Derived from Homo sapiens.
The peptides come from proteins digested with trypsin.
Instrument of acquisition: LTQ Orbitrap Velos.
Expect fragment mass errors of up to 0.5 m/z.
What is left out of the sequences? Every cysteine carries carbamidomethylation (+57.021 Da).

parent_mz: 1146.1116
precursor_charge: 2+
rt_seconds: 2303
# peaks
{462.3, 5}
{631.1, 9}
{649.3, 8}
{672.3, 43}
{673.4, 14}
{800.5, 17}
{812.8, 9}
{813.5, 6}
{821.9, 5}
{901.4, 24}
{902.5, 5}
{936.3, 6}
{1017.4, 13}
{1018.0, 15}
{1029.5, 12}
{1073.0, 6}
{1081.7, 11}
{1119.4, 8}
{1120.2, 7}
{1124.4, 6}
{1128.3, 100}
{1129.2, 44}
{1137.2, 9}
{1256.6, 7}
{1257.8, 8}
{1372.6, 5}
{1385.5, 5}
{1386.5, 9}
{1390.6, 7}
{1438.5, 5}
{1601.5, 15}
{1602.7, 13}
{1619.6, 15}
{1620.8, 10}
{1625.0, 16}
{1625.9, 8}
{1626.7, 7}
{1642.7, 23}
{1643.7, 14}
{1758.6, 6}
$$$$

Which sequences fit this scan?
* EKYIDQEELNKTKPIWTR (prob. 0.99)

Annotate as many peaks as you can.
  462.3 y3
  631.1 b5-H2O
  649.3 b5
  672.3 y5
  673.4 y5 13C
  800.5 y6
  812.8 y13-H2O^2
  821.9 y13^2
  901.4 y7
  902.5 y7 13C
  936.3 y15^2
  1017.4 b8-H2O
  1018.0 y16^2
  1029.5 y8
  1081.7 y17^2
  1137.2 precursor-H2O^2
  1256.6 y10
  1372.6 b11-H2O
  1390.6 b11
  1619.6 b13
  1620.8 b13 13C
  1642.7 y13
  1643.7 y13 13C

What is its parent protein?
Heat shock protein HSP 90-alpha A2 (HSP90AA2P, Q14568), residues 281 to 298 (other genes whose proteins hold it: 3).

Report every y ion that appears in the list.
y3, y5, y6, y7, y8, y10, y13, y15, y16 and y17.